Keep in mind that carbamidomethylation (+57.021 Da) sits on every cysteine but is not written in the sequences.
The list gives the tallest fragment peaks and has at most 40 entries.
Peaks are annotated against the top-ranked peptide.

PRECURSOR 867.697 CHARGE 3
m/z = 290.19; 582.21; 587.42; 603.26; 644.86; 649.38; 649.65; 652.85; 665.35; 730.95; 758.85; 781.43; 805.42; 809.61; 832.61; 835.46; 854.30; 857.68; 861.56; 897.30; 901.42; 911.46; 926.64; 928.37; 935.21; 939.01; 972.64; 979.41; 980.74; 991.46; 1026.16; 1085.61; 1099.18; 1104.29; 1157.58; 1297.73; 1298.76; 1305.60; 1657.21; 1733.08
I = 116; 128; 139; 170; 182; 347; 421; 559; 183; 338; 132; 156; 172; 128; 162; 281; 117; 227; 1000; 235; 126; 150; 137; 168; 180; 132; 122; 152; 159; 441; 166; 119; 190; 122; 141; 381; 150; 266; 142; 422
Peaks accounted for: 290.19 (y2 +DR); 665.35 (y5 +LFD); 1085.61 (y9); 1297.73 (y11 +PD); 649.65 (y11^2); 730.95 (y12^2 +Y); 897.30 (y15^2 +AMM); 652.85 (b12^2); 758.85 (b14^2 +PD); 911.46 (b17^2 +GTF); 1099.18 (b20^2 +DLF); 1298.76 (y11 isotope)
Leading candidate: SHGAIVENAMMYPDGTFDLFDDR
Estimated confidence: high
Mods: none
Calculated mass: 2600.1312 Da
Intensity explained: 33%
Cleavages seen: 8 of 22
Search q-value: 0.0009

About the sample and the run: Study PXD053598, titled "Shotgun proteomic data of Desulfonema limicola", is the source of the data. Sample from Desulfonema limicola str. Jadebusen. The sample: strain: Jadebusen; material: cells; extract: whole-cell urea/thiourea lysate, tryptic in-solution digest (shotgun). The peptides result from digestion with trypsin. The instrument in this experiment was Bruker Daltonics amaZon series. Fragment masses are of low resolution, good to about 0.5 m/z.